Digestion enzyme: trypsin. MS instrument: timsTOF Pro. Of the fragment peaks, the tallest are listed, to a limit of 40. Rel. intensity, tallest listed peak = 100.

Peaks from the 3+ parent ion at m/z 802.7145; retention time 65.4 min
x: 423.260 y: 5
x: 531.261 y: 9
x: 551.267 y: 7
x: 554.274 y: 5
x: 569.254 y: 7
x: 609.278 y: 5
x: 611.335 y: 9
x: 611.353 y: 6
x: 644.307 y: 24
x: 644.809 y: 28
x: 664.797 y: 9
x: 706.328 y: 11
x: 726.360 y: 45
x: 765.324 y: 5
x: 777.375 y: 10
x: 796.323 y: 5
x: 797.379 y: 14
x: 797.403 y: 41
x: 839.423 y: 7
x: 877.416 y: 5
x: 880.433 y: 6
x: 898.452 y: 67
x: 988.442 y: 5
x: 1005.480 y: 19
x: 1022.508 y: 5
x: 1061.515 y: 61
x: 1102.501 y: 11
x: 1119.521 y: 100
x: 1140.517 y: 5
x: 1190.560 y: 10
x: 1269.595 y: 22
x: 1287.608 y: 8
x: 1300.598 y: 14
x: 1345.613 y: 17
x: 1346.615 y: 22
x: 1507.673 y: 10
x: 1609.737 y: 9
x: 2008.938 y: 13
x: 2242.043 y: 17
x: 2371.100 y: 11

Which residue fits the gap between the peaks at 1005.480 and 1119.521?
The residue matching the gap of 114.041 is asparagine (N), residue mass 114.043.

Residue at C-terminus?
K, that is, lysine.

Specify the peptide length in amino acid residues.
21 residues.

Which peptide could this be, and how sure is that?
{"GAWVHPEIDNPEYTADTSIYK": "99%"}

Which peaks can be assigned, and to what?
ion	m/z
y3	423.260
y9++	531.261
b5	551.267
int(PEIDN)	569.254
y5	611.335
y11++	644.307
y11++ isotope	644.809
b12-NH3++	664.797
y6	726.360
b7	777.375
y7	797.403
y8-H2O	880.433
y8	898.452
y17-NH3++	988.442
b9	1005.480
y9	1061.515
b10-NH3	1102.501
b10	1119.521
y10	1190.560
y11-H2O	1269.595
y11	1287.608
b12	1345.613
b12 isotope	1346.615
b14	1609.737

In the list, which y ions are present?
y3, y5, y6, y7, y8, y9, y10 and y11.